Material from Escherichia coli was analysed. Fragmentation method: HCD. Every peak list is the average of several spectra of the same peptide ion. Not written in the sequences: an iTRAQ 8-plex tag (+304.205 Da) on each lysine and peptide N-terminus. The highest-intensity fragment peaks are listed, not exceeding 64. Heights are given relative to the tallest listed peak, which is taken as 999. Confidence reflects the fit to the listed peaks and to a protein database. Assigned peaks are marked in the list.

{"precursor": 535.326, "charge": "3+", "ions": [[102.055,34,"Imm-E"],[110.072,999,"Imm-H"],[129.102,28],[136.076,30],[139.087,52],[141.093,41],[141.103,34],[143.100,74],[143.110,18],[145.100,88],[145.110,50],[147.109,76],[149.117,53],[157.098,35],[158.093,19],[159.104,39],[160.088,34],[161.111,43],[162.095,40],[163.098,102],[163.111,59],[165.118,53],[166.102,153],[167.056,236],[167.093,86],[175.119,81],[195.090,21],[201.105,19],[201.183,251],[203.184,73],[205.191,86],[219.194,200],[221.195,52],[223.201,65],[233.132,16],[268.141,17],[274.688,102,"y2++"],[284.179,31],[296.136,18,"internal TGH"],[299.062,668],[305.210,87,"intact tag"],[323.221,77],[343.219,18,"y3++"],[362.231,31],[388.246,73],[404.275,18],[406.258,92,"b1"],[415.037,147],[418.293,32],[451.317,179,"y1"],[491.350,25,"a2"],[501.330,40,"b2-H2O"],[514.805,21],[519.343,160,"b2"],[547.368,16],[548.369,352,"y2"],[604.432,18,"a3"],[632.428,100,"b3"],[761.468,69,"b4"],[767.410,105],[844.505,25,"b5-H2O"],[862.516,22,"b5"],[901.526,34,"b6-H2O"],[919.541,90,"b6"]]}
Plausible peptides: {"TLIETGHPK": "secure, 99%"}
Modified residues: only the fixed ones | Formula: C58[13C]14H122N18[15N]2O20 | Calculated mass: 1602.9555 Da | Source protein: Signal peptidase I (lepB, P00803) | Residues: 119-127 | Organism: Escherichia coli | Stretches of unproven order: none